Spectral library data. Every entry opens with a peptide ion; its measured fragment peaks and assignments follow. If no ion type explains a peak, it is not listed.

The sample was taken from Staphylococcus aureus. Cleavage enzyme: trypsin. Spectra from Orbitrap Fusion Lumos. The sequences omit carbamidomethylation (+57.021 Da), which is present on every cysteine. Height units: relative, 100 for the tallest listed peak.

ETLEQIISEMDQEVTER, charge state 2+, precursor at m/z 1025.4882
[175.117,6] (y1)
[213.086,7] (b2-18)
[214.154,2] (int(QI-28))
[215.138,3] (int(TL))
[231.096,3] (b2)
[240.096,4] (int(EQ-18))
[242.148,2] (int(QI))
[243.132,7] (int(LE))
[258.107,7] (int(EQ))
[287.133,4] (y2-17)
[304.161,2] (y2)
[326.170,11] (b3-18)
[344.180,5] (b3)
[353.181,2] (int(LEQ-18))
[371.191,9] (int(LEQ))
[405.208,8] (y3)
[455.213,8] (b4-18)
[472.239,3] (int(TLEQ))
[473.224,4] (b4)
[504.277,5] (y4)
[583.271,7] (b5-18)
[601.282,7] (b5)
[633.320,4] (y5)
[696.357,6] (b6-18)
[714.368,6] (b6)
[744.353,3] (y6-17)
[761.379,22] (y6)
[876.406,10] (y7)
[1007.448,23] (y8)
[1118.481,3] (y9-18)
[1136.490,18] (y9)
[1205.517,5] (y10-18)
[1223.523,98] (y10)
[1318.599,5] (y11-18)
[1336.607,100] (y11)
[1417.655,2] (b12)
[1431.678,3] (y12-18)
[1449.692,41] (y12)
[1559.747,2] (y13-18)
[1560.734,5] (y13-17)
[1577.755,18] (y13)
[1706.799,8] (y14)
Est. probability: 0.99

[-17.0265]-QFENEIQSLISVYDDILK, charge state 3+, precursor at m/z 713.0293
[120.081,4] (Imm-F)
[136.075,6] (Imm-Y)
[147.113,4] (y1)
[201.123,8] (int(SL))
[226.081,9] (int(EN-18))
[231.112,19] (a2)
[244.091,13] (int(EN))
[259.108,13] (b2)
[260.196,12] (y2)
[388.151,6] (b3)
[394.124,20] (int(YDD))
[474.196,6] (a4)
[502.192,11] (b4)
[507.206,8] (int(YDDI))
[613.228,9] (b5-18)
[614.215,7] (b5-17)
[631.236,76] (b5)
[727.296,10] (b6-17)
[744.323,18] (b6)
[766.399,58] (y6)
[865.467,22] (y7)
[952.500,100] (y8)
[1065.578,21] (y9)
Est. probability: 0.99